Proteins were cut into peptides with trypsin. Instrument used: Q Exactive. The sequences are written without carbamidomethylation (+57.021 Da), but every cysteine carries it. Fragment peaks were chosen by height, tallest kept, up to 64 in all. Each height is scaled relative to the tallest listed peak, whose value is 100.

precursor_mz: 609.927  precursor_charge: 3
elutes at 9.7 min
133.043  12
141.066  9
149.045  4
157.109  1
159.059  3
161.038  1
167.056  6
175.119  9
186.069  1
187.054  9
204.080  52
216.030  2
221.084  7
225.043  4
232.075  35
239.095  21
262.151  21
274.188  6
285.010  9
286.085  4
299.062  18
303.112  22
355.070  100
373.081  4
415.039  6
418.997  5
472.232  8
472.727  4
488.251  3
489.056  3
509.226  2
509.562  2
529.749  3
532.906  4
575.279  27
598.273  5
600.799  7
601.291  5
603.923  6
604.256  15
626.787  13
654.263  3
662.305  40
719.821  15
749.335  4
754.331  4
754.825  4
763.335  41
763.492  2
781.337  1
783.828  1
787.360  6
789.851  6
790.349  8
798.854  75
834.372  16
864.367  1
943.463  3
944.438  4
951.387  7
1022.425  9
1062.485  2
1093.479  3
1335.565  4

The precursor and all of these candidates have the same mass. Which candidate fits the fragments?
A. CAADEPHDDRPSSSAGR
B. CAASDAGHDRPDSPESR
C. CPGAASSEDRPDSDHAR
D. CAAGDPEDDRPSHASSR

Pick B, CAASDAGHDRPDSPESR. How many b and y ions does each candidate match? 6 for A, 17 for B, 2 for C and 8 for D.

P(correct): 0.99
Assigned peaks: 798.854 is y15++, 204.080 is a2+, 763.335 is y14++, 662.305 is y12++, 232.075 is b2+, 575.279 is y5+, 303.112 is b3+, 262.151 is y2+, 834.372 is y16++, 719.821 is y13++, 604.256 is p-NH3+++, 626.787 is y11++, 133.043 is a1+, 175.119 is y1+, 472.232 is y8++, 790.349 is y15-NH3++, 787.360 is y7+, 603.923 is p-H2O+++, 789.851 is y15-H2O++, 598.273 is y10++, 754.825 is y14-NH3++, 532.906 is y15+++, 754.331 is y14-H2O++, 529.749 is y9++, 943.463 is y8+, 488.251 is y4+, 509.562 is y14+++ M+1, 509.226 is y14+++, 157.109 is y1-H2O+